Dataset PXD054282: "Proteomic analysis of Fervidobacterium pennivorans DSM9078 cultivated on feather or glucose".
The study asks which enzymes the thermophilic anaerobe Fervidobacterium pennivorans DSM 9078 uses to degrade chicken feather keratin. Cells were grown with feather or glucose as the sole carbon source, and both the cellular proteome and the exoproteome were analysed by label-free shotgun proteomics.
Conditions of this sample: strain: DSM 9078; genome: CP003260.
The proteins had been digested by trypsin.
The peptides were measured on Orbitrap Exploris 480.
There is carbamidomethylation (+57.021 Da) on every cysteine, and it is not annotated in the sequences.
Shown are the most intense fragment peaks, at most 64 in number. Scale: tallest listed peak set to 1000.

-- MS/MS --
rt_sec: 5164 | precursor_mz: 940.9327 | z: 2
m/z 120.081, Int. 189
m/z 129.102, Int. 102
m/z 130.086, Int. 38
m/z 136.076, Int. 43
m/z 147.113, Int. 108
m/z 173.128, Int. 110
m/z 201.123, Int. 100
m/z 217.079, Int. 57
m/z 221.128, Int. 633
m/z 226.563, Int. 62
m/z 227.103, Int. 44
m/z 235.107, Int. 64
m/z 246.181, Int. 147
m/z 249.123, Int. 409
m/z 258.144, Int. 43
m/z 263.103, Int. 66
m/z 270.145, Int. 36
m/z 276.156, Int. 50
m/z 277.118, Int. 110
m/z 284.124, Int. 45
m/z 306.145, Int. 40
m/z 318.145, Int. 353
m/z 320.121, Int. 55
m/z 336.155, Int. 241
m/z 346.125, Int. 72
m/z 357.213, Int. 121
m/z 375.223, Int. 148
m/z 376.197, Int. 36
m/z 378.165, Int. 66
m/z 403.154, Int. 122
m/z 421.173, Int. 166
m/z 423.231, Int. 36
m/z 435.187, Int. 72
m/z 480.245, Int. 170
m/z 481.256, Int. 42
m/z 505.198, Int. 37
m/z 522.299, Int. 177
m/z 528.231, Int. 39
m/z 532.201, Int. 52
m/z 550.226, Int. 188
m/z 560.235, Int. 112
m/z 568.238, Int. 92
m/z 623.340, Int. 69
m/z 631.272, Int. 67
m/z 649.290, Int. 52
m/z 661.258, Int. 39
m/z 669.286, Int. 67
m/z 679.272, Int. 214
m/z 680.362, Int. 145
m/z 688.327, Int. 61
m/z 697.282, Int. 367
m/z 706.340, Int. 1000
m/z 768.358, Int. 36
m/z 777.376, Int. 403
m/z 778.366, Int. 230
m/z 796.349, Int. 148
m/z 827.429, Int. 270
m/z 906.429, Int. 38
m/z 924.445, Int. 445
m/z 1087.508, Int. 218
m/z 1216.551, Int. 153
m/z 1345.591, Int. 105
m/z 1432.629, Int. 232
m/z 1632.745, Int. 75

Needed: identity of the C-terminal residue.
The residue is lysine (K).

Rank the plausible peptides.
TFSLSEEYFAPEGFEK (very high)

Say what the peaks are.
120.081 imm F
129.102 y1-H2O
130.086 y1-NH3
136.076 imm Y
147.113 y1
173.128 int SL-CO
201.123 int SL
221.128 a2
227.103 int PE
235.107 int FS
249.123 b2
258.144 y2-H2O
276.156 y2
277.118 int FE
284.124 int PEG
318.145 b3-H2O
336.155 b3
346.125 int SEE
480.245 y4
560.235 int PEGFE
688.327 y6-H2O
706.340 y6
777.376 y7
906.429 y8-H2O
924.445 y8
1087.508 y9
1216.551 y10
1345.591 y11
1432.629 y12
1632.745 y14

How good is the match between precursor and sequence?
The computed m/z is 940.9331; the error is therefore -0.4 ppm.

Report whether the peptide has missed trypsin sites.
Missed cleavages: none.

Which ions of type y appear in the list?
y1, y2, y4, y6, y7, y8, y9, y10, y11, y12 and y14.

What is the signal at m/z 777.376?
The identity of the m/z 777.376 peak is y7: the last 7 residues (APEGFEK), charge 1+.